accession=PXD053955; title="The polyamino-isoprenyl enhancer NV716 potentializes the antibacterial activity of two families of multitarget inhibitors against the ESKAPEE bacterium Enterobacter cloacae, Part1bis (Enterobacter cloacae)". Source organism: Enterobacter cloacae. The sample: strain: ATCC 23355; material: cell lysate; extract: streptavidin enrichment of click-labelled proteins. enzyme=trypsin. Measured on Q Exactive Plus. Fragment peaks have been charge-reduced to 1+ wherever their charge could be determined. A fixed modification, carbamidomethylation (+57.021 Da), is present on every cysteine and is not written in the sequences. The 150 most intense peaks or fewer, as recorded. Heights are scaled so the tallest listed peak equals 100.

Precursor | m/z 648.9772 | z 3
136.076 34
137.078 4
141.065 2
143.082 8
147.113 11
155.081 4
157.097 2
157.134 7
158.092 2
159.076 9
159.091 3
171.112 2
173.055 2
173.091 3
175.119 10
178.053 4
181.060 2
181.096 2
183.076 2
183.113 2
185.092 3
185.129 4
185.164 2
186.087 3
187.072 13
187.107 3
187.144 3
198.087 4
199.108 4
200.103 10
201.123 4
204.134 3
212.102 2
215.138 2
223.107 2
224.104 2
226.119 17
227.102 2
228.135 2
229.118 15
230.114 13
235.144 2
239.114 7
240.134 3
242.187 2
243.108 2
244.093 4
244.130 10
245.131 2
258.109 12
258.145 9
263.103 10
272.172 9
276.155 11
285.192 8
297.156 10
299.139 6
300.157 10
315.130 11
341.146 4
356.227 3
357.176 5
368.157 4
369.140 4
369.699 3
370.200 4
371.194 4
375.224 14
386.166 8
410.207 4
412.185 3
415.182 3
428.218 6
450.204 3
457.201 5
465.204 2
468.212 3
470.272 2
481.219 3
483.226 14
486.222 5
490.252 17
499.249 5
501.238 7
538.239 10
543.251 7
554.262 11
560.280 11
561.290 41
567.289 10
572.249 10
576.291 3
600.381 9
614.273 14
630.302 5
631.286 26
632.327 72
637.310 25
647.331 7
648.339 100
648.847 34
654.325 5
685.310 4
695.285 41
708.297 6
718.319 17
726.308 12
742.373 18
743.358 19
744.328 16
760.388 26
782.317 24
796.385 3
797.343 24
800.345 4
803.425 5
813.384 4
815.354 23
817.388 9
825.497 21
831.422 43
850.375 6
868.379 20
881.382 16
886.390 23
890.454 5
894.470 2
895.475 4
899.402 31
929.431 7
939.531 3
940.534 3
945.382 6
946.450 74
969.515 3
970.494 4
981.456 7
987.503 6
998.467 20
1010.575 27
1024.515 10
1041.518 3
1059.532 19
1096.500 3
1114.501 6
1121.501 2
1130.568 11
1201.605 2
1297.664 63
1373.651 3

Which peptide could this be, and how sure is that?
#1 AATAGEAN[+0.9840]GAALDAQAADVEK | high

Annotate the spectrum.
946.450 (y9+) | 632.327 (y6+) | 831.422 (y8+) | 561.290 (y5+) | 760.388 (y7+) | 797.343 (b10-H2O+) | 815.354 (b10+) | 886.390 (b11+) | 868.379 (b11-H2O+) | 743.358 (y7-NH3+) | 1059.532 (y10+) | 742.373 (y7-H2O+) | 490.252 (y4+) | 226.119 (b3-H2O+) | 229.118 (LD internal) | 375.224 (y3+) | 483.226 (b6-H2O+) | 187.072 (GE internal) | 230.114 (TAG internal) | 258.109 (AGE internal) | 726.308 (b9-H2O+) | 276.155 (y2+) | 1130.568 (y11+) | 554.262 (b7-H2O+) | 147.113 (y1+) | 315.130 (DAQ internal) | 297.156 (b4-H2O+) | 244.130 (b3+) | 200.103 (AQ internal) | 300.157 (ALD internal) | 159.076 (GE-CO internal) | 258.145 (y2-H2O+) | 386.166 (DAQA internal) | 143.082 (b2+) | 929.431 (y9-NH3+) | 157.134 (AL-CO internal) | 981.456 (b12-H2O+) | 1114.501 (b13+) | 428.218 (LDAQ internal) | 357.176 (AADV internal) | 185.129 (AL internal) | 371.194 (AALD internal) | 244.093 (AN[+0.9840]G internal) | 201.123 (LD-CO internal) | 155.081 (AT-H2O internal) | 415.182 (ADVE internal) | 173.091 (AT internal) | 1373.651 (y14+) | 1096.500 (b13-H2O+) | 1041.518 (y10-H2O+) | 245.131 (b3+ 13C) | 1201.605 (y12+) | 173.055 (N[+0.9840]G internal) | 212.102 (TAG-H2O internal)

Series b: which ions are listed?
b2, b3, b10, b11 and b13.

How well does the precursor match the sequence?
A theoretical m/z of 648.9764 puts the error at +1.3 ppm.

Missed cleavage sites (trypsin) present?
It has none.